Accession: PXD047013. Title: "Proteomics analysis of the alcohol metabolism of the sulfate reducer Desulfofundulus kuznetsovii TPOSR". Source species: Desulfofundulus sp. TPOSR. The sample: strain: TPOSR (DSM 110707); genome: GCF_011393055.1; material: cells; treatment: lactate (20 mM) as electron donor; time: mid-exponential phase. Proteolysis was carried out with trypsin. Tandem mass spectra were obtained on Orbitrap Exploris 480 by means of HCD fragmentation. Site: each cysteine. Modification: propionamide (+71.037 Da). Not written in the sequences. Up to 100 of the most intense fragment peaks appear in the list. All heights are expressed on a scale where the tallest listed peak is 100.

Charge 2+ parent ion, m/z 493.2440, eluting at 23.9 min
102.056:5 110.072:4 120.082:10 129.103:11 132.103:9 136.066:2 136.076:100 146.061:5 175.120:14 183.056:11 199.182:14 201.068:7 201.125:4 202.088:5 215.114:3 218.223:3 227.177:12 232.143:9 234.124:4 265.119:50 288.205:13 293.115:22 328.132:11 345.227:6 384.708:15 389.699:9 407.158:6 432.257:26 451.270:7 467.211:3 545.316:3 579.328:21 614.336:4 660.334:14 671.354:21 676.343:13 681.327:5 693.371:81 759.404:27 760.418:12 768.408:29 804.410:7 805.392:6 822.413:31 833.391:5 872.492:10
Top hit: YENFSLGR 0.99
PTMs: none; Formula: C44H64N12O14; Backbone bonds with an ion: 7 of 7; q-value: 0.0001; Protein match: Predicted amino acid dehydrogenase (SAMN02745219_02727, A0A1M6JXE3); Measured neutral mass: 984.473 Da; Stretches of unproven order: none
Annotated peaks: 136.076 imm. Y, 693.371 y6, 265.119 a2, 822.413 y7, 432.257 y4, 293.115 b2, 579.328 y5, 175.120 y1, 676.343 y6-NH3, 120.082 imm. F, 232.143 y2, 804.410 y7-H2O, 407.158 b3, 805.392 y7-NH3, 345.227 y3, 102.056 imm. E, 201.125 SL internal, 215.114 y2-NH3